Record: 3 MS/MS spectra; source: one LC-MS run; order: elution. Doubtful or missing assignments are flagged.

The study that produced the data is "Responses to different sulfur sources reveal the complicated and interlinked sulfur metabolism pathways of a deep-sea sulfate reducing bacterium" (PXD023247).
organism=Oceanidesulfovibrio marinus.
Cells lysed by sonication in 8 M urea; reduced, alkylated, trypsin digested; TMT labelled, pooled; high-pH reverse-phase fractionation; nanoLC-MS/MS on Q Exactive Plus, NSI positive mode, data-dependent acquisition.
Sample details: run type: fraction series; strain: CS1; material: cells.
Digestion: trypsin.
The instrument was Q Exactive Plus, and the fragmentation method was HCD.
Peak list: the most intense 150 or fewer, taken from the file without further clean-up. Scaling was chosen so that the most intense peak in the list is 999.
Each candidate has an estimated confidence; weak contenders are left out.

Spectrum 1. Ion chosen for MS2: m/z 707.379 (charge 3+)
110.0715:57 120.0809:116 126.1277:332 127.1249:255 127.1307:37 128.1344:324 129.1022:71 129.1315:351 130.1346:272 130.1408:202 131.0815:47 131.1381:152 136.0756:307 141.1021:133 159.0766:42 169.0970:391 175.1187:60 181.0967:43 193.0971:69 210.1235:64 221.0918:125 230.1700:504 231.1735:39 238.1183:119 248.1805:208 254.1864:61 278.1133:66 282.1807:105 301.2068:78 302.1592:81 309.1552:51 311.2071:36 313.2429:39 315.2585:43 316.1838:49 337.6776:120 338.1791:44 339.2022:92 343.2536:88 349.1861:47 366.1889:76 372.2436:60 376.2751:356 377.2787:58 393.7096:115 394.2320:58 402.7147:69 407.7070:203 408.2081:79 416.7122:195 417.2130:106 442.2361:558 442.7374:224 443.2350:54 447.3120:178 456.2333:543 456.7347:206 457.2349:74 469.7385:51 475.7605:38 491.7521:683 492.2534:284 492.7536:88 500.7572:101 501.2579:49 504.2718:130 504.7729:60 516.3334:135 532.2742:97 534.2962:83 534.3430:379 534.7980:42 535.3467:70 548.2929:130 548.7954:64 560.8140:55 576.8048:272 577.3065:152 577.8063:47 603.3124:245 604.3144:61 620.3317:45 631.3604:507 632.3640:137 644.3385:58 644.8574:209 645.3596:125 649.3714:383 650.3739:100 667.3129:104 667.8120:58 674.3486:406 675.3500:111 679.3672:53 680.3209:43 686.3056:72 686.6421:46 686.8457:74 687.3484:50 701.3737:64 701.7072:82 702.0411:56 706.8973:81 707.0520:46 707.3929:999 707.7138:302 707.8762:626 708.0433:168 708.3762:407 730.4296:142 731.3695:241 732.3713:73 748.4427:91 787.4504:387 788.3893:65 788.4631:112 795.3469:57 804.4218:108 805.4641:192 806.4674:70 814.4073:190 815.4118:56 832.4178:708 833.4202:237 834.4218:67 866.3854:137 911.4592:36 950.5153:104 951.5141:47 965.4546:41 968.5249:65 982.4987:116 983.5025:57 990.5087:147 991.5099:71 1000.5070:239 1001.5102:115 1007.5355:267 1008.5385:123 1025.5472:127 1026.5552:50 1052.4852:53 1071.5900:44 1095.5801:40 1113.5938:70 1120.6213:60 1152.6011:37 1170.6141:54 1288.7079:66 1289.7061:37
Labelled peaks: none made
First choice: unidentified

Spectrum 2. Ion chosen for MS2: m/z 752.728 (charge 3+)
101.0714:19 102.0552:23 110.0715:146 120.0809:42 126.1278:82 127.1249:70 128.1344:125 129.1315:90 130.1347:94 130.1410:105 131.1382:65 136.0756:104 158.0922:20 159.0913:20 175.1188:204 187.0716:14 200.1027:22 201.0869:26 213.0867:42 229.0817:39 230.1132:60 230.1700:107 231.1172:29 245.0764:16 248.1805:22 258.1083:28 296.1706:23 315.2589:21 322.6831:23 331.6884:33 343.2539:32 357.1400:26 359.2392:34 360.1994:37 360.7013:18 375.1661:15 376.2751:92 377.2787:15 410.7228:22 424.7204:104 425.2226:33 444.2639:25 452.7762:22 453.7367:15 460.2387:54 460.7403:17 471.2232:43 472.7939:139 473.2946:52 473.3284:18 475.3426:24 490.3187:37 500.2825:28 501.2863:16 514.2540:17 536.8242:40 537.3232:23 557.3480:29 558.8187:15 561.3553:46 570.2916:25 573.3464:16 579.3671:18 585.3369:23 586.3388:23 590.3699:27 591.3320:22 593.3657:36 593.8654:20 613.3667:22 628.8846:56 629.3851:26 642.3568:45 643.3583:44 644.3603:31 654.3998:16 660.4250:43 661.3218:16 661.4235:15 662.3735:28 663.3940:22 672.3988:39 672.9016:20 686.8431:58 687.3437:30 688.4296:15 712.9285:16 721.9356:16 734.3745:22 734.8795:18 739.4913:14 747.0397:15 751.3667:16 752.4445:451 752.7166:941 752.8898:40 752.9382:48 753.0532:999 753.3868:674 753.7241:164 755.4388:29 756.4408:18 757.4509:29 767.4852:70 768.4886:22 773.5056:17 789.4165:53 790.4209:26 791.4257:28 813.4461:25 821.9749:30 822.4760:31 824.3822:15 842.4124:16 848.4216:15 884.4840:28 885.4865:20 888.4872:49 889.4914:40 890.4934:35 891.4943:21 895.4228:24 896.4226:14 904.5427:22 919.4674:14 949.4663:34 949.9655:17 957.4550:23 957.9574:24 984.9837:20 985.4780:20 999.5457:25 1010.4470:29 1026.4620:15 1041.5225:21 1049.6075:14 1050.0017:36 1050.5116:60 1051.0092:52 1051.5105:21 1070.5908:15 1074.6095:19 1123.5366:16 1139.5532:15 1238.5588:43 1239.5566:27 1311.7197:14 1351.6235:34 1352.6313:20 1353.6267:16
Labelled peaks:
y1: 175.1188
y3: 359.2392
y5: 585.3369
y6: 642.3568
y7: 755.4388
y8: 884.4840
y13 2+: 734.3745
y15 2+: 842.4124
y17 2+: 957.4550
b1: 343.2539
b3: 573.3464
b5: 789.4165
b6: 888.4872
y1-NH3: 158.0922
y11-NH3: 1238.5588
a1: 315.2589
precursor-NH3 3+: 747.0397
immonium E: 102.0552
immonium Y: 136.0756
whole tag: 230.1700
reporter ion: 126.1278
reporter ion: 127.1249
reporter ion: 128.1344
reporter ion: 129.1315
reporter ion: 130.1347
reporter ion: 130.1410
reporter ion: 131.1382
y13 2+ 13C: 734.8795
y7 13C: 756.4408
b5 13C: 790.4209
y8 13C: 885.4865
b6 13C: 889.4914
b6 13C2: 890.4934
b6 13C3: 891.4943
y17 2+ 13C: 957.9574
y11-NH3 13C: 1239.5566
First choice: (tmt)-ITESEVIAYDELGPEAIR with a sodium ion in place of a proton (+21.982 Da); the site is not settled
Probability: 90%

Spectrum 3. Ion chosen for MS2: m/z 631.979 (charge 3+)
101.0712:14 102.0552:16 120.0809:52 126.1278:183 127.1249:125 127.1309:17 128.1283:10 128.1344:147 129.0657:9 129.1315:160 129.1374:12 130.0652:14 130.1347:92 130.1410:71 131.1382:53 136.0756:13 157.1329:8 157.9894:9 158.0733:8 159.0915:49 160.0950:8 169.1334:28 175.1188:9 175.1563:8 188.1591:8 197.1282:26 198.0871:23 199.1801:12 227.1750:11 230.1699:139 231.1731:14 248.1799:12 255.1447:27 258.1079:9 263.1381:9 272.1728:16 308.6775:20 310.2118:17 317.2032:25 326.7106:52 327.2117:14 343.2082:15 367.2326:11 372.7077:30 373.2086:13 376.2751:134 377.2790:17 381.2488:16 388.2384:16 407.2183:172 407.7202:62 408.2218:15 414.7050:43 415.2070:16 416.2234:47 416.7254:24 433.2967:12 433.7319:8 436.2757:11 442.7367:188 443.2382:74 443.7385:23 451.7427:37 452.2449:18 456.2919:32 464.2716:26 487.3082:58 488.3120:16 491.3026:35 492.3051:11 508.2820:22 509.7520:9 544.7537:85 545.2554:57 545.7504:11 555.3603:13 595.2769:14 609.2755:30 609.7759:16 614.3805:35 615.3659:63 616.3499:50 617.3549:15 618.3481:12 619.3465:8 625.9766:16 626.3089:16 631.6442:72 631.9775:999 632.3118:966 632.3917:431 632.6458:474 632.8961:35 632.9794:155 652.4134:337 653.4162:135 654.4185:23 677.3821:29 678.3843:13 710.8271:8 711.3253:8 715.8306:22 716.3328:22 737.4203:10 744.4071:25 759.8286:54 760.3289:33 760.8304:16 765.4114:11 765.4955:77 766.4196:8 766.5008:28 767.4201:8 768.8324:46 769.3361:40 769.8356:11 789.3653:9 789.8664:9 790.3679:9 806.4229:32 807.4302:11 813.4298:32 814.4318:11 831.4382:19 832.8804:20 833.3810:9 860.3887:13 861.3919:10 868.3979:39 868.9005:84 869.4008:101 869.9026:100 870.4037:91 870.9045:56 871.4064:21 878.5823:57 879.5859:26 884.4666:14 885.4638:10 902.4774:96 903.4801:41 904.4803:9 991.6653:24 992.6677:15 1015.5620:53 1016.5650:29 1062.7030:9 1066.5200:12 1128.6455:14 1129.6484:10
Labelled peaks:
y1: 376.2751
y2: 491.3026
y3: 677.3821
y4: 806.4229
y9 2+: 715.8306
y10 2+: 789.3653
b1: 317.2032
b2: 464.2716
b4: 618.3481
b5: 765.4114
a2: 436.2757
a5: 737.4203
precursor-H2O 3+: 625.9766
precursor 3+: 631.9775
immonium E: 102.0552
immonium F: 120.0809
immonium W: 159.0915
whole tag: 230.1699
reporter ion: 126.1278
reporter ion: 127.1249
reporter ion: 127.1309
reporter ion: 128.1283
reporter ion: 128.1344
reporter ion: 129.1315
reporter ion: 129.1374
reporter ion: 130.1347
reporter ion: 130.1410
reporter ion: 131.1382
immonium W 13C: 160.0950
whole tag 13C: 231.1731
y1 13C: 377.2790
y2 13C: 492.3051
b4 13C: 619.3465
precursor-H2O 3+ 13C: 626.3089
precursor 3+ 13C: 632.3118
precursor 3+ 13C2: 632.6458
precursor 3+ 13C3: 632.9794
y3 13C: 678.3843
y9 2+ 13C: 716.3328
b5 13C: 766.4196
y10 2+ 13C: 789.8664
y10 2+ 13C2: 790.3679
y4 13C: 807.4302
First choice: (tmt)-SFPGFWDEWDK(tmt) plus a sodium ion in place of a proton (+21.982 Da), site not determined
Probability: 40%